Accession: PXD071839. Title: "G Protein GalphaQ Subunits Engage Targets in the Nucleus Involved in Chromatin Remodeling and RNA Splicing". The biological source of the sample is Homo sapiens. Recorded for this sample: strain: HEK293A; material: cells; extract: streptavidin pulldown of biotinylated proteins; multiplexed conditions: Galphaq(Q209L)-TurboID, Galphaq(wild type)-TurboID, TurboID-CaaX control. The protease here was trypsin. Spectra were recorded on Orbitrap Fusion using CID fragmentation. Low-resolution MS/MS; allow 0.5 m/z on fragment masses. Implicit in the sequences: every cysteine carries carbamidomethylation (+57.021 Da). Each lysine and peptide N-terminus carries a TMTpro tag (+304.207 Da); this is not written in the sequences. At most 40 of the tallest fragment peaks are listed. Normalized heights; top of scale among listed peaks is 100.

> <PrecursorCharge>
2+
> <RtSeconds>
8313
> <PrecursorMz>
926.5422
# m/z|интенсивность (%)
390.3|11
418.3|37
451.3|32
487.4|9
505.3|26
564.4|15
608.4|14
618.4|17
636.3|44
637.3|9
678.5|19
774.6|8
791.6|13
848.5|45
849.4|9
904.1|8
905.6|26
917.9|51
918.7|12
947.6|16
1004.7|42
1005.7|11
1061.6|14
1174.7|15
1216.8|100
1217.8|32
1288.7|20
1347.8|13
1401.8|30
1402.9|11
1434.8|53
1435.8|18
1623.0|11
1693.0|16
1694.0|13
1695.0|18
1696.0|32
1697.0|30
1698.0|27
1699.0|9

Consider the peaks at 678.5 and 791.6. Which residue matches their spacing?
Measured gap 113.1 versus residue mass 113.1: a match to leucine or isoleucine (L/I).

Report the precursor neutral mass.
It is 1851.070 Da, since (m/z − 1.00728) × 2 gives that value.

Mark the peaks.
451.3  y1 +K
564.4  y2 +L
678.5  y3 +N
791.6  y4 +L
905.6  y5 +N
1004.7  y6 +V
1216.8  y8 +PD
1347.8  y9 +M
1434.8  y10 +S
418.3  b1 +I
505.3  b2 +S
636.3  b3 +M
848.5  b5 +PD
947.6  b6 +V
1061.6  b7 +N
1174.7  b8 +L
1288.7  b9 +N
1401.8  b10 +L
774.6  y4-NH3
487.4  b2-H2O
618.4  b3-H2O
390.3  a1
608.4  a3
917.9  prec-H2O^2
637.3  b3 iso1
849.4  b5 iso1
1005.7  y6 iso1
1217.8  y8 iso1
1402.9  b10 iso1
1435.8  y10 iso1

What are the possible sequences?
ISMPDVNLNLK
Confidence: 99%

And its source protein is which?
Neuroblast differentiation-associated protein AHNAK (AHNAK, Q09666), residues 2184 to 2194.

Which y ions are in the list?
y1, y2, y3, y4, y5, y6, y8, y9 and y10.